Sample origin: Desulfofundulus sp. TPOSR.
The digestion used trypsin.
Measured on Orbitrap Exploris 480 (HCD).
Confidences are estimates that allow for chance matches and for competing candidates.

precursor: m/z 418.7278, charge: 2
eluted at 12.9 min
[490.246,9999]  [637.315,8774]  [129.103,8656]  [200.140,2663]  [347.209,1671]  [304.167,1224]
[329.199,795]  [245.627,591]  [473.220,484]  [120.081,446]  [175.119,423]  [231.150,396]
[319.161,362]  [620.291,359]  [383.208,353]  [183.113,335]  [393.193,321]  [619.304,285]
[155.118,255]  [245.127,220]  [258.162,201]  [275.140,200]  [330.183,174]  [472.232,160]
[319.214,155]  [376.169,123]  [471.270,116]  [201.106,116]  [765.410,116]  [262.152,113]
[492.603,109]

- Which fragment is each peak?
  {"175.119": "y1+ +R", "262.152": "y2+ +S", "393.193": "y3+ +M", "490.246": "y4+ +P", "245.627": "y4++", "637.315": "y5+ +F", "319.161": "y5++", "765.410": "y6+ +K", "383.208": "y6++", "200.140": "b2+ +AK", "347.209": "b3+ +F", "245.127": "y2-NH3+", "376.169": "y3-NH3+", "472.232": "y4-H2O+", "473.220": "y4-NH3+", "619.304": "y5-H2O+", "620.291": "y5-NH3+", "183.113": "b2-NH3+", "329.199": "b3-H2O+", "330.183": "b3-NH3+", "319.214": "a3+", "120.081": "immonium F"}

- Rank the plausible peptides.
  AKFPMSR 99%

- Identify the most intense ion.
  The ion y4+ gives the peak at m/z 490.246; it corresponds to the last 4 residues (PMSR), charge 1+.

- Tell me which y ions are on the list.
  y1, y2, y3, y4, y5 and y6.

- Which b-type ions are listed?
  b2 and b3.

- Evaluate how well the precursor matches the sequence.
  The error is +4.3 ppm, given a calculated m/z of 418.7260.